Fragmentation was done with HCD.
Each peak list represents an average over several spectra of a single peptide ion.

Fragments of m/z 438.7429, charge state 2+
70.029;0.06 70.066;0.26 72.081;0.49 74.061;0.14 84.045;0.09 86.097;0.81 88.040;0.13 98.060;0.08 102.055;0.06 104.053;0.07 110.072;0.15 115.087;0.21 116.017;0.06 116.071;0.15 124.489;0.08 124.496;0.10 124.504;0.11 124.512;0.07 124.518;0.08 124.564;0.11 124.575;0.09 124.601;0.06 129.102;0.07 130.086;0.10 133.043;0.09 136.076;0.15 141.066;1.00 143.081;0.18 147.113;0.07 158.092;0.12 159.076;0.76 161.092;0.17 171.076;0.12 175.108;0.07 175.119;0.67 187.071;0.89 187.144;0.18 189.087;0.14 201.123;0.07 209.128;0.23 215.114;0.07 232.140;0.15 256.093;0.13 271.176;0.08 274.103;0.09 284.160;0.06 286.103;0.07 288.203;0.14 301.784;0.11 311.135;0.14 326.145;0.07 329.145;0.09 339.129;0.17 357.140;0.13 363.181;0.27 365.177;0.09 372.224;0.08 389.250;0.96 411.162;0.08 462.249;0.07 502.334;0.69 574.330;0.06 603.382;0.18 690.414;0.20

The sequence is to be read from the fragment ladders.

Precursor: m/z 438.7429; charge: 2+; neutral mass: 875.471 Da.

Start at 19.018 (water plus a proton) and follow the y series from the C-terminus:
y1 175.119: +156.101 = R
y2 288.203: +113.084 = L/I
y3 389.250: +101.047 = T
y4 502.334: +113.084 = L/I
y5 603.382: +101.048 = T
y6 690.414: +87.032 = S
The whole peptide (MH+) lies 186.06 above the last y ion, matching a gap that could be W, or A + D, or E + G

Reading the b ions from the N-terminus, with a proton (1.007) as the start:
b? 187.071: +186.064 = a gap that could be W, or A + D, or E + G
b? 274.103: +87.032 = S

From these steps alone: [186.064 Da]STLTLR. L stands for leucine or isoleucine, which have the same mass.

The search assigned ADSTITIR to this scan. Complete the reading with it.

AD accounts for the 186.064 gap (calc. 186.064).
The whole peptide comes to 875.471 Da, against 875.471 measured.

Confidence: confident, 99%
Fragment assignments: immonium T at 74.061 | immonium L/I at 86.097 | immonium D at 88.040 | y1-NH3 at 158.092 | a2 at 159.076 | internal ST-CO at 161.092 | internal ST-H2O at 171.076 | y1 at 175.119 | b2 at 187.071 | internal ST at 189.087 | b3-H2O at 256.093 | y2-NH3 at 271.176 | b3 at 274.103 | y2 at 288.203 | b4-H2O at 357.140 | y3-NH3 at 372.224 | y3 at 389.250 | y4 at 502.334 | y5 at 603.382 | y6 at 690.414